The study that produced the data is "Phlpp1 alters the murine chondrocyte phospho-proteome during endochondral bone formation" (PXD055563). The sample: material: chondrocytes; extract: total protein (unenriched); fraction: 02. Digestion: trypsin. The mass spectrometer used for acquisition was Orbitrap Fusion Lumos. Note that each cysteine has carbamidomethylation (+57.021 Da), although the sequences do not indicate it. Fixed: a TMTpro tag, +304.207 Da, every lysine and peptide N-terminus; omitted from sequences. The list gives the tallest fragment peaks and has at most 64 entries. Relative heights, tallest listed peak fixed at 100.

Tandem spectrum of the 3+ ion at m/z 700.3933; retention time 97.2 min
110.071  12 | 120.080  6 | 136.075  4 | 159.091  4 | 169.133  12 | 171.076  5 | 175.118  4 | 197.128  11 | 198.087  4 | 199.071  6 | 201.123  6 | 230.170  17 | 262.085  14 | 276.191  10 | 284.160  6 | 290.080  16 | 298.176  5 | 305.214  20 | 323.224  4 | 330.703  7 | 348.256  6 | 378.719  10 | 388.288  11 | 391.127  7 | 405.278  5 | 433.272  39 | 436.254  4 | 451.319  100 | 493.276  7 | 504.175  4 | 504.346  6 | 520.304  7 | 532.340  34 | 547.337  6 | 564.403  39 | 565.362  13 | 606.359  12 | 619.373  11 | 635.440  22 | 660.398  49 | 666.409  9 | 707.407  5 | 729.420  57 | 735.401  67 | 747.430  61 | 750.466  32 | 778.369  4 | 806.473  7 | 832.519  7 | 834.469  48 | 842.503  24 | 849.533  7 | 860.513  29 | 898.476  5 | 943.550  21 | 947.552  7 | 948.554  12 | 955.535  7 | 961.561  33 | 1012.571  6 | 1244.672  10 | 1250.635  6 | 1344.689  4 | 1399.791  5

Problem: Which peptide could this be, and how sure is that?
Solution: QVQSLTCEVDALK
Estimated probability: 99%

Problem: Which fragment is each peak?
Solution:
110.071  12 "unknown" | 120.080  6 "unknown" | 136.075  4 "unknown" | 159.091  4 "unknown" | 169.133  12 "unknown" | 171.076  5 "unknown" | 175.118  4 "unknown" | 197.128  11 "unknown" | 198.087  4 "unknown" | 199.071  6 "unknown" | 201.123  6 "int. SL" | 230.170  17 "unknown" | 262.085  14 "int. TC" | 276.191  10 "unknown" | 284.160  6 "unknown" | 290.080  16 "int. CE" | 298.176  5 "unknown" | 305.214  20 "cleaved tag" | 323.224  4 "unknown" | 330.703  7 "unknown" | 348.256  6 "unknown" | 378.719  10 "unknown" | 388.288  11 "unknown" | 391.127  7 "int. TCE" | 405.278  5 "a1" | 433.272  39 "b1" | 436.254  4 "unknown" | 451.319  100 "y1" | 493.276  7 "unknown" | 504.175  4 "int. CEVD" | 504.346  6 "a2" | 520.304  7 "unknown" | 532.340  34 "b2" | 547.337  6 "unknown" | 564.403  39 "y2" | 565.362  13 "unknown" | 606.359  12 "unknown" | 619.373  11 "unknown" | 635.440  22 "y3" | 660.398  49 "b3" | 666.409  9 "unknown" | 707.407  5 "unknown" | 729.420  57 "b4-H2O" | 735.401  67 "unknown" | 747.430  61 "b4" | 750.466  32 "y4" | 778.369  4 "unknown" | 806.473  7 "unknown" | 832.519  7 "a5" | 834.469  48 "unknown" | 842.503  24 "b5-H2O" | 849.533  7 "y5" | 860.513  29 "b5" | 898.476  5 "unknown" | 943.550  21 "b6-H2O" | 947.552  7 "unknown" | 948.554  12 "unknown" | 955.535  7 "unknown" | 961.561  33 "b6" | 1012.571  6 "unknown" | 1244.672  10 "unknown" | 1250.635  6 "b8" | 1344.689  4 "unknown" | 1399.791  5 "unknown"